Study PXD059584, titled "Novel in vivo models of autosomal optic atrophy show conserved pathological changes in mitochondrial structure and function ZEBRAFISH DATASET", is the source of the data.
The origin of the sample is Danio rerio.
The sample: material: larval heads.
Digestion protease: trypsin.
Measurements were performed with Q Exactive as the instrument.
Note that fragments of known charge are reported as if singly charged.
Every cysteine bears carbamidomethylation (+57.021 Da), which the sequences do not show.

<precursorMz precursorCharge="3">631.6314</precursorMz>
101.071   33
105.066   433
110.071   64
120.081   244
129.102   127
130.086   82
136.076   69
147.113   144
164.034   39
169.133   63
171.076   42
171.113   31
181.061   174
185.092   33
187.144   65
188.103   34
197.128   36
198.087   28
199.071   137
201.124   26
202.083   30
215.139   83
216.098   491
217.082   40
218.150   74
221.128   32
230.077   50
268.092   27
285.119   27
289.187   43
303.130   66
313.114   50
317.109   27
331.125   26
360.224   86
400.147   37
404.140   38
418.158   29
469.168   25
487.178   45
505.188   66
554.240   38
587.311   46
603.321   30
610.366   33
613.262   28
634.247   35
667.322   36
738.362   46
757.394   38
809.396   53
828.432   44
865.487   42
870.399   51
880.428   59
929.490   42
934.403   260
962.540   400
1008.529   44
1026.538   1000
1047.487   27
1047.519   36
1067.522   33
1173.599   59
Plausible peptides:
1) SQSSNDTFPTAM(ox)HIAAAK (confidence 99%)
Elemental formula: C79H125N23O29S
Monoisotopic mass: 1891.8734 Da
Intensity explained: 67%
Backbone bonds with an ion: 12 of 17
Neutral mass: 1891.872 Da
Order not shown by the fragments: S1-Q2, S4-T7, H13-I14
Ions assigned:
101.071   33 <imm Q>
105.066   433 <unknown>
110.071   64 <imm H>
120.081   244 <imm F>
129.102   127 <y1-H2O>
130.086   82 <y1-NH3>
136.076   69 <unknown>
147.113   144 <y1>
164.034   39 <unknown>
169.133   63 <unknown>
171.076   42 <unknown>
171.113   31 <unknown>
181.061   174 <unknown>
185.092   33 <unknown>
187.144   65 <unknown>
188.103   34 <a2>
197.128   36 <unknown>
198.087   28 <b2-H2O>
199.071   137 <b2-NH3>
201.124   26 <y2-NH3>
202.083   30 <int SN>
215.139   83 <unknown>
216.098   491 <b2>
217.082   40 <int DT>
218.150   74 <y2>
221.128   32 <unknown>
230.077   50 <int ND>
268.092   27 <unknown>
285.119   27 <b3-H2O>
289.187   43 <y3>
303.130   66 <b3>
313.114   50 <int NDT-H2O>
317.109   27 <int SND>
331.125   26 <int NDT>
360.224   86 <y4>
400.147   37 <unknown>
404.140   38 <int SSND>
418.158   29 <int SNDT>
469.168   25 <unknown>
487.178   45 <b5-NH3>
505.188   66 <unknown>
554.240   38 <int PTAM(ox)H>
587.311   46 <y11(2+)>
603.321   30 <unknown>
610.366   33 <y6>
613.262   28 <unknown>
634.247   35 <unknown>
667.322   36 <int PTAM(ox)HI>
738.362   46 <unknown>
757.394   38 <y7>
809.396   53 <unknown>
828.432   44 <y8>
865.487   42 <y9-CH4SO>
870.399   51 <unknown>
880.428   59 <unknown>
929.490   42 <y9>
934.403   260 <unknown>
962.540   400 <y10-CH4SO>
1008.529   44 <y10-H2O>
1026.538   1000 <y10>
1047.487   27 <unknown>
1047.519   36 <unknown>
1067.522   33 <unknown>
1173.599   59 <y11>